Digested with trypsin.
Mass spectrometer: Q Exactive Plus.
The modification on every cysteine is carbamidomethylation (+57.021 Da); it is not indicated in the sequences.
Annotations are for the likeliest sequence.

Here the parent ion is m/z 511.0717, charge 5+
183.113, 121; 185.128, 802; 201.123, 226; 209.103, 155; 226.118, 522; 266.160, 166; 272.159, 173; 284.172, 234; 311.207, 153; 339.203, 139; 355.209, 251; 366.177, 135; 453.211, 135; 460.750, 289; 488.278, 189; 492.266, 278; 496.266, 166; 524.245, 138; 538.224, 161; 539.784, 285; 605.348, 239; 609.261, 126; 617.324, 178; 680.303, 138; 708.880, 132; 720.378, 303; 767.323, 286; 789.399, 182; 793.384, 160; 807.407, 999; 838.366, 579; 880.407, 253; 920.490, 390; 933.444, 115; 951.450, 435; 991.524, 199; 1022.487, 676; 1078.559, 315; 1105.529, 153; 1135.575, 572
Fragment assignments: 284.17 is y2+ +HK, 355.21 is y3+ +A, 492.27 is y4+ +H, 605.35 is y5+ +L, 720.38 is y6+ +D, 807.41 is y7+ +S, 920.49 is y8+ +L, 460.75 is y8++, 991.52 is y9+ +A, 496.27 is y9++, 1078.56 is y10+ +S, 539.78 is y10++, 708.88 is y14++, 185.13 is b2+ +AL, 1022.49 is b11+, 1135.58 is b12+ +L, 266.16 is y2-H2O+, 789.40 is y7-H2O+, 183.11 is int. LS-H2O, 201.12 is int. LS, 209.10 is int. HA, 226.12 is int. PGA, 272.16 is int. LAS, 339.20 is int. LPGA, 366.18 is int. HLD, 453.21 is int. SDLH
Possible peptides:
  ALASAAGHLDDLPGALSALSDLHAHK (90%)
Mods: none; Chemical formula: C111H179N33O36; Theoretical neutral mass: 2550.3190 Da; Backbone bonds with an ion: 12 of 25; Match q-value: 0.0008